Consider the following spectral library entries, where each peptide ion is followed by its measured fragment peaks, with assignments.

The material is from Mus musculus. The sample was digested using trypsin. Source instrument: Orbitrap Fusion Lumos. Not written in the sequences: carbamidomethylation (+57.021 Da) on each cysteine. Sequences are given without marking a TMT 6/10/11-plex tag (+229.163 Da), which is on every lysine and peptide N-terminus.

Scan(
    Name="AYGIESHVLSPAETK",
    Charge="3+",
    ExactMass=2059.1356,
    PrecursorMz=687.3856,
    ions={110.071: (35, "imm H"), 158.092: 3, 173.149: 2, 175.118: 7, 175.156: 3, 179.092: 2, 188.159: 3, 197.103: 4, 209.140: (2, "int. HV-CO"), 227.354: 2, 230.170: (57, "cleaved tag"), 232.587: 2, 237.135: (2, "int. HV"), 248.180: 3, 301.207: (6, "b1"), 313.244: 2, 315.259: 16, 329.239: 2, 343.254: 29, 360.357: 2, 374.628: 2, 376.275: (18, "y1"), 387.734: (2, "y5++"), 402.219: 2, 431.247: (2, "y6++"), 435.709: 2, 464.271: (3, "b2"), 477.323: (13, "y2"), 506.317: 13, 507.593: 2, 521.291: (11, "b3"), 524.329: 6, 530.296: 3, 568.929: 2, 574.279: 2, 584.782: 2, 589.356: 2, 606.370: (7, "y3"), 609.212: 2, 634.375: (11, "b4"), 677.403: (6, "y4"), 735.423: (3, "a5"), 760.960: 2, 763.365: 3, 763.418: (27, "b5"), 774.456: (26, "y5"), 822.455: (5, "a6"), 832.440: (15, "b6-H2O"), 841.533: 2, 850.451: (39, "b6"), 861.487: (14, "y6"), 959.514: (21, "a7"), 969.498: (11, "b7-H2O"), 974.572: (10, "y7"), 987.509: (24, "b7"), 1034.888: 2, 1074.637: 2, 1086.579: (6, "b8"), 1118.790: 2, 1153.513: 5, 1309.636: 11, 1373.776: 100, 1436.656: 2, 1625.478: 2}
)
Confidence: confident